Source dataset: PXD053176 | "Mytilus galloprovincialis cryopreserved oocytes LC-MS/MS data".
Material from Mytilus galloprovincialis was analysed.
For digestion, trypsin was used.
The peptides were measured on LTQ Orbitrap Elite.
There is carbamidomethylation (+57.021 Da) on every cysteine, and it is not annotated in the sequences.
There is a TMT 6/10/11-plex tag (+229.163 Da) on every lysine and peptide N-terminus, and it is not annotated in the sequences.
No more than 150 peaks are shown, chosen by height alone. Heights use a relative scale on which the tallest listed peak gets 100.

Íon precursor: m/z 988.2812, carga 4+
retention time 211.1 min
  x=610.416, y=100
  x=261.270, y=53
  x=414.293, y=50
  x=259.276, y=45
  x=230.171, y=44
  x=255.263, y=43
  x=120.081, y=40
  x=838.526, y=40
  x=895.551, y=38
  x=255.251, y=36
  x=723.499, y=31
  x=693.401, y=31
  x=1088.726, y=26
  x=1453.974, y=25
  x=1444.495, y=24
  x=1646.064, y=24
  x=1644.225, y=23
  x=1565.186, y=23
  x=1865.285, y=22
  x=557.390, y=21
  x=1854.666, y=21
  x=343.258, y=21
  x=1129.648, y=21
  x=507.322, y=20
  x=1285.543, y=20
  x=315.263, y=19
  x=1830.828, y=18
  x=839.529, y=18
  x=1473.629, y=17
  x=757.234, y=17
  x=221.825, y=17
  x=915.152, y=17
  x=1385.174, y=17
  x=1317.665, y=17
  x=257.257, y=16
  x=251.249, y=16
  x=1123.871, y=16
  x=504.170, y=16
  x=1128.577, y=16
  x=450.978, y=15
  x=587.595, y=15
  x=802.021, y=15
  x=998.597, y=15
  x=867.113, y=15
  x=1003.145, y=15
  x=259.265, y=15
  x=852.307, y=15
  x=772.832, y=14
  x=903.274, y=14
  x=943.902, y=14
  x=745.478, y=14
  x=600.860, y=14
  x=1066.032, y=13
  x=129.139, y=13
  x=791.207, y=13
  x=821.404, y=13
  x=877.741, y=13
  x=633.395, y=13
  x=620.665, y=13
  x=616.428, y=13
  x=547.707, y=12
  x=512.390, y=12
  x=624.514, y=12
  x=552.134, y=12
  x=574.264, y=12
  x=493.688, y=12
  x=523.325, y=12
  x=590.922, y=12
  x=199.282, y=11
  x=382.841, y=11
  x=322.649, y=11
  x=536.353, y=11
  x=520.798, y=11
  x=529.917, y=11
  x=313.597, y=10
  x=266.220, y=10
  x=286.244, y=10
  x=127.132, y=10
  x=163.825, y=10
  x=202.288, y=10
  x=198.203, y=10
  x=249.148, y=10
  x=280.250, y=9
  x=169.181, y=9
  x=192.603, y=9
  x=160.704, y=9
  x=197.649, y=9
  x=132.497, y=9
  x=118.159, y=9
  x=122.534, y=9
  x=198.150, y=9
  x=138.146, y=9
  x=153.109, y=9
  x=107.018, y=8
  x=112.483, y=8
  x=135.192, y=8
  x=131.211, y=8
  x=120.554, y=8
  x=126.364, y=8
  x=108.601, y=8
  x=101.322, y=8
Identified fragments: b4 610.416, b2 414.293, intact tag 230.171, imm(F) 120.081, b6 838.526, b7 895.551, b5 723.499, y3 693.401, b1 343.258, b9 1129.648, y2 507.322, a1 315.263, b6 13C 839.529, reporter 129.139, reporter 127.132
Possible sequences:
- LAPVIDGFSLMTYDFSNPQRPGPNSPILWMK, 90%
Calculated monoisotopic mass: 3949.0676 Da | Mass error: +7.1 ppm | Matched intensity: 28% | Neutral mass: 3949.096 Da | Residues whose order the peaks leave open: P3-V4, F8-S9, L10-L28, M30-K31